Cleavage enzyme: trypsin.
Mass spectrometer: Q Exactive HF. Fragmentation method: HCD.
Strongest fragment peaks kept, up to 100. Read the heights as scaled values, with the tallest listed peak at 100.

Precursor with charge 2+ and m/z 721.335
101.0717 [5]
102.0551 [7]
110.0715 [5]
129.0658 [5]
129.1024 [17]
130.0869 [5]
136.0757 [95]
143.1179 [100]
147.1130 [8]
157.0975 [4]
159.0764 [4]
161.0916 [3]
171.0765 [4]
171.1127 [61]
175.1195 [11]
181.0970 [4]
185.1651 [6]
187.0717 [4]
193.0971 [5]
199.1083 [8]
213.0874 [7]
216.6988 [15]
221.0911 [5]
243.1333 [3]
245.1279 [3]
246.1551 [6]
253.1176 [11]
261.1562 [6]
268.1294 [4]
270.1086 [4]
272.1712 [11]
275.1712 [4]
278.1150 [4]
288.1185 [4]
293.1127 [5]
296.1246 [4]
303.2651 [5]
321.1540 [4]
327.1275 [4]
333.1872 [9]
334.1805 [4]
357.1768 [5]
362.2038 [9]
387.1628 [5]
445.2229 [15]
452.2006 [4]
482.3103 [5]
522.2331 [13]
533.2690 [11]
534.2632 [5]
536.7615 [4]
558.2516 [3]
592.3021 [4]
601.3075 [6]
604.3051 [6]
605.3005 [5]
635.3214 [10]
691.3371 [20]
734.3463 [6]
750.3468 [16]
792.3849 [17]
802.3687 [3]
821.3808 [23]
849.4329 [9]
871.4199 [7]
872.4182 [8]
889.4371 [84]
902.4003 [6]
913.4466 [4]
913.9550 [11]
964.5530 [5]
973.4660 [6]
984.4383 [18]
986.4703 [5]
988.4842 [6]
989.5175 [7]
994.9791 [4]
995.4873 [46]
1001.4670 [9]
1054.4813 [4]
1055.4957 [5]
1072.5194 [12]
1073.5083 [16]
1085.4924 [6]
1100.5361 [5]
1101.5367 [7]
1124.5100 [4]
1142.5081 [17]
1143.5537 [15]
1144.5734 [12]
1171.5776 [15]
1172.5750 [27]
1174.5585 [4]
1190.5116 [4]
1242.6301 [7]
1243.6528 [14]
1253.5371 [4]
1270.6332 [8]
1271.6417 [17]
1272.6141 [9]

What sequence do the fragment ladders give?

The precursor sits at m/z 721.335 with charge 2+, so the neutral mass is 1440.655 Da.

y ladder, read from the C-terminal end, beginning with water plus a proton (19.018):
y1 147.1130: +128.0952 = K
y2 261.1562: +114.0432 = N
y3 362.2038: +101.0476 = T
y4 522.2331: +160.0293 = C(+57.02)
y5 635.3214: +113.0883 = L/I
y6 750.3468: +115.0254 = D
y7 821.3808: +71.0340 = A
y8 984.4383: +163.0575 = Y
y9 1085.4924: +101.0541 = T
y10 1142.5081: +57.0157 = G
The whole peptide (MH+) lies 299.15 above the last y ion, matching a gap, perhaps L/I + W

Reading from the N-terminal end, the b series starts at a proton (1.007):
b2 171.1127: +170.1054 = a gap, perhaps A + V, or G + L/I
b? 357.1768: +186.0641 = a gap, perhaps W, or A + D, or E + G

Given the precursor mass, the b ion at 171.1127 and the y ion at 1142.5081 break bonds that are 129.05 apart: E

That gives (170.1054 Da)EGTYADLC[Carbamidomethyl]TNK; these steps do not settle the rest. L = Leu or Ile.

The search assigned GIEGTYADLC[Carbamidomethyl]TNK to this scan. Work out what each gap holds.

170.1054 = GI (calculated 170.106)
Calculated mass 1440.655 Da; observed 1440.655 Da.

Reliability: confident, 99%
What each peak is: 102.06 is imm E | 129.10 is y1-H2O | 130.09 is y1-NH3 | 136.08 is imm Y | 143.12 is a2 | 147.11 is y1 | 171.11 is b2 | 261.16 is y2 | 270.11 is int(EGT-H2O) | 288.12 is int(EGT) | 357.18 is b4 | 362.20 is y3 | 522.23 is y4 | 635.32 is y5 | 750.35 is y6 | 821.38 is y7 | 984.44 is y8 | 1085.49 is y9 | 1124.51 is y10-H2O | 1142.51 is y10 | 1253.54 is y11-H2O
Further peaks fit a co-eluting peptide: AVYEDRPPGSVVPTSAAEASR [z=3] - 175.12 is y1 | 333.19 is y3 | 533.27 is y5 | 604.31 is y6 | 691.34 is y7 | 734.35 is b6 | 792.38 is y8 | 889.44 is y9 | 1171.58 is b11